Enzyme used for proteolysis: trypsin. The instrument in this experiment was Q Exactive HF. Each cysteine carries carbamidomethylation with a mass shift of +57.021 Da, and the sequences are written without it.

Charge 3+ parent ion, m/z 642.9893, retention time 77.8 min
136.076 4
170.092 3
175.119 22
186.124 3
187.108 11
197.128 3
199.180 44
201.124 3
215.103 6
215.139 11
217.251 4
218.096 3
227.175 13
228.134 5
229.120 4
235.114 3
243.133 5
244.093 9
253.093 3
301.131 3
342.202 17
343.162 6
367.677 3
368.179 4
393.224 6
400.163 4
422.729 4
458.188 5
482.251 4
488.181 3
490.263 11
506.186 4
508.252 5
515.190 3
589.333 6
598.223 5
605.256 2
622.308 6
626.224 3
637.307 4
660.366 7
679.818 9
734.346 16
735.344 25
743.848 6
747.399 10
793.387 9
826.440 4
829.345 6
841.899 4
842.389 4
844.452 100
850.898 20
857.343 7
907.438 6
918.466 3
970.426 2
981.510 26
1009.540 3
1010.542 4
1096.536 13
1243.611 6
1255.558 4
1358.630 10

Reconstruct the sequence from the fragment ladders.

A precursor at m/z 642.9893 with charge 3+ means a neutral mass of 1925.946 Da.

Stepping through the y ions from the C-terminus, beginning from water plus a proton (19.018):
y1 175.119: +156.101 = R
y(n) 490.263: +315.144 = a gap of unknown composition
y(n) 589.333: +99.070 = V
y(n) 660.366: +71.033 = A
y(n) 747.399: +87.033 = S
y(n) 844.452: +97.053 = P
y(n) 981.510: +137.058 = H
y(n) 1096.536: +115.026 = D
y(n) 1243.611: +147.075 = F
y(n) 1358.630: +115.019 = D
Subtract the last y ion from the whole peptide (MH+): 568.32 = a gap of unknown composition

Beginning at a proton (1.007), read the b ions from the N-terminus:
b2 227.175: +226.168 = a gap consistent with L/I + L/I
b3 342.202: +115.027 = D

From b 342.202, y 1358.630 and the neutral mass: 227.13 = a gap that could be A + R, or L/I + N, or Q + V

These singly charged ions give only part of the sequence: {226.168}D{227.13}DFDHPSAV{315.144}R.

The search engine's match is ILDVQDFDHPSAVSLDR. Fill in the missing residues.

- IL: calculated 226.168, observed 226.168
- VQ: calculated 227.127, observed 227.13
- SLD: calculated 315.143, observed 315.144
The peptide's calculated mass is 1925.948 Da.

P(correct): 99%
Peak annotations: y1 at 175.119, int. VS at 187.108, a2 at 199.180, int. SL at 201.124, int. DV at 215.103, b2 at 227.175, int. VQ at 228.134, int. LD at 229.120, int. QD at 244.093, int. DH at 253.093, b3 at 342.202, int. DVQ at 343.162, int. FDH at 400.163, y8^2 at 422.729, int. DVQD at 458.188, y9-H2O^2 at 482.251, y4 at 490.263, int. QDFD at 506.186, int. DFDH at 515.190, y5 at 589.333, y11^2 at 622.308, parent-NH3^3 at 637.307, y6 at 660.366, y12^2 at 679.818, y13^2 at 743.848, y7 at 747.399, y14^2 at 793.387, y8-H2O at 826.440, y15-H2O^2 at 841.899, y15-NH3^2 at 842.389, y8 at 844.452, y15^2 at 850.898, y16^2 at 907.438, y9 at 981.510, y10 at 1096.536, y11 at 1243.611, y12 at 1358.630